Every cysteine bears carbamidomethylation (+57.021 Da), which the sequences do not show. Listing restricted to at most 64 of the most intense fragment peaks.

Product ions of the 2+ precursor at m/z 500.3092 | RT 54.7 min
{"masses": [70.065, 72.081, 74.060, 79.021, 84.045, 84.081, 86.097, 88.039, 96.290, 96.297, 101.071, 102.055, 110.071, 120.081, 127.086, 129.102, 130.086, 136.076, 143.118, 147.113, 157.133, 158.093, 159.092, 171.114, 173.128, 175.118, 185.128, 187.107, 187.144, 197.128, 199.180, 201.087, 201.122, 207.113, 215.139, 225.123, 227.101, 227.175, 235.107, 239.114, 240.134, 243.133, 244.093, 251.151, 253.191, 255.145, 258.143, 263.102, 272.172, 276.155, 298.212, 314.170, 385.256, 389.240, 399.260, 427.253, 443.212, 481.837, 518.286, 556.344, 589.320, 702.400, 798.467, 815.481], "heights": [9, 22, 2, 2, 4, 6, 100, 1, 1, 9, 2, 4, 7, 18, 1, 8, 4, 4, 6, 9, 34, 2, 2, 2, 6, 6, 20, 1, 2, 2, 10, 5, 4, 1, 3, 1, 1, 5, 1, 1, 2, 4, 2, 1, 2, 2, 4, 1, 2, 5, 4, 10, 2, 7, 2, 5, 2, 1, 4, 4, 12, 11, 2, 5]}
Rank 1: ALILAELEK 0.99
Mods: none; Formula: C46H82N10O14; Precursor error: +2.6 ppm; Matched intensity: 68%; Backbone bonds with an ion: 7 of 8; Organism: Escherichia coli; Precursor neutral mass: 998.604 Da; Residues the ladder does not order: A1-L2
Interpreted peaks:
- imm E-H2O, 84.045
- imm K-NH3, 84.081
- imm L/I, 86.097
- imm E, 102.055
- y1-H2O, 129.102
- y1-NH3, 130.086
- y1, 147.113
- a2, 157.133
- b2, 185.128
- LI-CO internal, 199.180
- AE internal, 201.087
- EL-CO internal, 215.139
- EL-H2O internal, 225.123
- LI internal, 227.175
- EL internal, 243.133
- y2-H2O, 258.143
- y2, 276.155
- b3, 298.212
- LAE internal, 314.170
- y3, 389.240
- ILAE internal, 427.253
- AELE internal, 443.212
- y4, 518.286
- y5, 589.320
- y6, 702.400
- y7-NH3, 798.467
- y7, 815.481

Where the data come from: Source organism: Escherichia coli. Protein cleavage by trypsin. Spectra from Q Exactive, fragmentation method HCD.